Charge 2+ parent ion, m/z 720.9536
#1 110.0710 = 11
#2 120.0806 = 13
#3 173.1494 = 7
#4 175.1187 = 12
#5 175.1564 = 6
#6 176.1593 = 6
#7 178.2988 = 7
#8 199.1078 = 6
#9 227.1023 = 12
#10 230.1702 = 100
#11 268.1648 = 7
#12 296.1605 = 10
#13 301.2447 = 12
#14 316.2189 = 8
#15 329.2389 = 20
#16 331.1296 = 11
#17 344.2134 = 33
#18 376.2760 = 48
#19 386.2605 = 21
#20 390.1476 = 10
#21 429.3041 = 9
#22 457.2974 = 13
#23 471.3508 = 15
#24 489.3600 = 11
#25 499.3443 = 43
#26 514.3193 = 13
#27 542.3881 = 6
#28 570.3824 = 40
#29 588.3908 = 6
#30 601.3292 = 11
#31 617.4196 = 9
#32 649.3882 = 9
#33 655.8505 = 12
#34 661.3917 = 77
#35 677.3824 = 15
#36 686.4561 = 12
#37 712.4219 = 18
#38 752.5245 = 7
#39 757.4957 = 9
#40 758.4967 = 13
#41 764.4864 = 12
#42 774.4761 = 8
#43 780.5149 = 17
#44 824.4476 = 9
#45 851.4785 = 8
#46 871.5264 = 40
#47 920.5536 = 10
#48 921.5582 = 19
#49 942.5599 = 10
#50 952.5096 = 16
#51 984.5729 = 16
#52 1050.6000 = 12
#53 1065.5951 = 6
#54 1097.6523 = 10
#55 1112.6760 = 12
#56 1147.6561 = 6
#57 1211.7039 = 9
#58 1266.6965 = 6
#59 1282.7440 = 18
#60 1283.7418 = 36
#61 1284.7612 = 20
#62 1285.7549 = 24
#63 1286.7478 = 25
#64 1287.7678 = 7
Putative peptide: [+229.1629]-VGLAPLPGMK[+229.1629]
Estimated probability: 0.99
Elemental formula: C61[13C]8H119N13[15N]2O15S | Monoisotopic mass: 1439.8940 Da | Error: -0.9 ppm | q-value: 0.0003 | Precursor neutral mass: 1439.893 Da
Peak assignments: 230.1702 is whole tag; 268.1648 is internal-LPG; 301.2447 is a1; 329.2389 is b1; 376.2760 is y1; 386.2605 is b2; 471.3508 is a3; 499.3443 is b3; 542.3881 is a4; 570.3824 is b4; 661.3917 is y4; 752.5245 is a6; 774.4761 is y5; 780.5149 is b6; 871.5264 is y6; 942.5599 is y7; 1112.6760 is y9

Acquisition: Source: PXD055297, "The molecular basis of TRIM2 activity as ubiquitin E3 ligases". Organisms in this study: Homo sapiens and Mus musculus. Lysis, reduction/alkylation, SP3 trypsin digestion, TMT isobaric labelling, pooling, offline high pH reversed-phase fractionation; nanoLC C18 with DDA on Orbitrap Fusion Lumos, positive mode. Sample conditions: method: TMT isobaric labelling, high pH reversed-phase fractionation, nanoLC-MS/MS DDA; fraction: fraction 7. The sample was digested using trypsin. The technique used to fragment the peptides was HCD.